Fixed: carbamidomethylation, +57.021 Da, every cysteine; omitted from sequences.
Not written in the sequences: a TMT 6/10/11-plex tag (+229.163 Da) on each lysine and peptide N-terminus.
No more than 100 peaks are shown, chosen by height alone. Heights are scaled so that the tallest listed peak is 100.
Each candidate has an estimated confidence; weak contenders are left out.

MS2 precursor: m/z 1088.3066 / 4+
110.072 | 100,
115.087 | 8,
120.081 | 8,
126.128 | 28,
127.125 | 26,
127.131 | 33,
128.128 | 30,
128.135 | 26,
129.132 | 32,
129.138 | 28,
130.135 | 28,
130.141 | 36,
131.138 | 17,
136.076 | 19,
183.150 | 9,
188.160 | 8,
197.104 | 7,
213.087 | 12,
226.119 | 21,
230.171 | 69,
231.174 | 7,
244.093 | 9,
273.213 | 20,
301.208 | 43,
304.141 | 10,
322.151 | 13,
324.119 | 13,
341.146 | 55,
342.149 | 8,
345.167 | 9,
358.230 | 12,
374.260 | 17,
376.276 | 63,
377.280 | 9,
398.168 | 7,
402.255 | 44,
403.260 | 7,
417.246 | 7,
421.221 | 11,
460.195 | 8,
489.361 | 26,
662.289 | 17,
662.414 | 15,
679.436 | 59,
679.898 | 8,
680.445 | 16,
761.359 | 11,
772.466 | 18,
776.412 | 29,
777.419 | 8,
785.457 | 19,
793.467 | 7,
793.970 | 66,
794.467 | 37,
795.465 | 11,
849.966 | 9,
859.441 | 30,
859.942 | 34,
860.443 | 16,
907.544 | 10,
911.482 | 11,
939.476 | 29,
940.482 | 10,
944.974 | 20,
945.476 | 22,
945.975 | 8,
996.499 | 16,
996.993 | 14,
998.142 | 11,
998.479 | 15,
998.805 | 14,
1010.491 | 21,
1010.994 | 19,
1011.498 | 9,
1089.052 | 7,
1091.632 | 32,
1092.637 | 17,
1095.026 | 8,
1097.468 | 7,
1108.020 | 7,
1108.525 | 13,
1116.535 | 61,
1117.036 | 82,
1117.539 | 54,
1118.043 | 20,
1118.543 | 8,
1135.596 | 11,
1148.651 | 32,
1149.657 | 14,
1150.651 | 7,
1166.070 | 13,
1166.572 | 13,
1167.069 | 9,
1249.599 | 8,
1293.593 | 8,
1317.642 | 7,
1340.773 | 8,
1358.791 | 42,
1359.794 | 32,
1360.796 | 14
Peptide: ATPYNYPVPVRDDGNMPDVPSHPQDPLGPSLDW(kyn)LK, 90%
PTMs: oxidation to kynurenine on W33
Chemical formula: C190[13C]8H299N47[15N]2O59S
Theoretical neutral mass: 4349.1833 Da
Error: +3.2 ppm
Intensity explained: 84%
Bonds covered: 18 of 34
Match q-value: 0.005
Organism: Mus musculus
Precursor neutral mass: 4349.197 Da
Order taken from the database: P3-N5, P7-V8, P9-D13, G14-N15, P17-D18, P20-H22, P23-D25, P26-L27, P29-S30, L31-D32
Matched peaks:
mz,ion
110.072,H immonium
126.128,tag reporter
127.125,tag reporter
127.131,tag reporter
128.128,tag reporter
128.135,tag reporter
129.132,tag reporter
129.138,tag reporter
130.135,tag reporter
130.141,tag reporter
131.138,tag reporter
136.076,Y immonium
213.087,internal PD
226.119,internal PQ
230.171,whole tag
231.174,whole tag iso1
244.093,internal QD
273.213,a1+
301.208,b1+
304.141,internal PSH-H2O
322.151,internal PSH
341.146,internal PQD
342.149,internal PQD iso1
374.260,a2+
376.276,y1+
377.280,y1+ iso1
402.255,b2+
403.260,b2+ iso1
421.221,internal VPSH
489.361,y2+
662.289,internal PSHPQD
662.414,y3-NH3+
679.436,y3+
679.898,y10++
680.445,y3+ iso1
776.412,b5+
777.419,b5+ iso1
849.966,y13++
859.441,b13++
859.942,b13++ iso1
860.443,b13++ iso2
907.544,y5+
911.482,a6+
939.476,b6+
940.482,b6+ iso1
944.974,b15++
945.476,b15++ iso1
945.975,b15++ iso2
998.142,b25+++
998.479,b25+++ iso1
998.805,b25+++ iso2
1010.491,b16++
1010.994,b16++ iso1
1011.498,b16++ iso2
1091.632,y7+
1092.637,y7+ iso1
1108.020,b18-NH3++
1108.525,b18-NH3++ iso1
1116.535,b18++
1117.036,b18++ iso1
1117.539,b18++ iso2
1118.043,b18++ iso3
1135.596,b8+
1148.651,y8+
1149.657,y8+ iso1
1150.651,y8+ iso2
1166.070,b19++
1166.572,b19++ iso1
1167.069,b19++ iso2
1249.599,b21-NH3++
1317.642,b22-H2O++
1340.773,y10-H2O+
1358.791,y10+
1359.794,y10+ iso1
1360.796,y10+ iso2

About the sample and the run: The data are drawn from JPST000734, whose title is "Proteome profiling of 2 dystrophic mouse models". Derived from Mus musculus. Conditions of this sample: strain: C57BL/6 background; material: tibialis anterior muscle; health: mixed: healthy and Duchenne muscular dystrophy models; multiplexed genotypes: wild type, mdx, mdx52 (3 mice each); fraction: IEF fraction 29. The digest was prepared with trypsin. Acquisition details: instrument Q Exactive, fragmentation HCD.